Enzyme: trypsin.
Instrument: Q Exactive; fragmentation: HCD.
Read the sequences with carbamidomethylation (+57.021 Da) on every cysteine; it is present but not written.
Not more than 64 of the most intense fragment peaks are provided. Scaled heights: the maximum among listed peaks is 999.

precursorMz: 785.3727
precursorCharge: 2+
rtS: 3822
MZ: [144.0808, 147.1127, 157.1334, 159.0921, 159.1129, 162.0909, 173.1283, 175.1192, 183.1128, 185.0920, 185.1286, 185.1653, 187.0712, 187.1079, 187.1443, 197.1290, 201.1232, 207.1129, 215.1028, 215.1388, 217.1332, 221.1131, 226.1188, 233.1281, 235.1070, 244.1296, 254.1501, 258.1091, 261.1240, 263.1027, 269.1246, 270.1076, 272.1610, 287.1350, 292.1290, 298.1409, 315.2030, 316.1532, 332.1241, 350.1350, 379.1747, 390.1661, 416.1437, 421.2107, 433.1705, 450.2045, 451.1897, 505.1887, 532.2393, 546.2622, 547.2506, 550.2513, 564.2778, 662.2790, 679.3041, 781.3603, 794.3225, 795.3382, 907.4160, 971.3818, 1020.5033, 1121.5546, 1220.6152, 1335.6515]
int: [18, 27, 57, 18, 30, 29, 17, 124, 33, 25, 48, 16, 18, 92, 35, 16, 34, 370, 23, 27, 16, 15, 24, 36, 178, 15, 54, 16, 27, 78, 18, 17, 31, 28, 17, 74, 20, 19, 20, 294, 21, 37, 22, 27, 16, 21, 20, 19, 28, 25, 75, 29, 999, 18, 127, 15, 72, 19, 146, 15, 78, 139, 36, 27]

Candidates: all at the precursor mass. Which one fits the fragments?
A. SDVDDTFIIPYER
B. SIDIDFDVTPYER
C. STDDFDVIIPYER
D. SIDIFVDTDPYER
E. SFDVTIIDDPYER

The answer is E.

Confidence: confident, 99%
Assignments: 173.1283 = internal VT-CO, 175.1192 = y1+, 183.1128 = internal VT-H2O, 187.1079 = internal DV-CO, 187.1443 = internal TI-CO, 197.1290 = internal TI-H2O, 201.1232 = internal VT, 207.1129 = a2+, 215.1028 = internal DV, 215.1388 = internal TI, 233.1281 = internal PY-CO, 235.1070 = b2+, 261.1240 = internal PY, 263.1027 = internal FD, 287.1350 = y2-NH3+, 298.1409 = internal DVT-H2O, 316.1532 = internal DVT, 332.1241 = b3-H2O+, 350.1350 = b3+, 390.1661 = internal PYE, 532.2393 = b5-H2O+, 546.2622 = y4-H2O+, 547.2506 = y4-NH3+, 550.2513 = b5+, 564.2778 = y4+, 662.2790 = y5-NH3+, 679.3041 = y5+, 907.4160 = y7+, 1020.5033 = y8+, 1121.5546 = y9+, 1220.6152 = y10+, 1335.6515 = y11+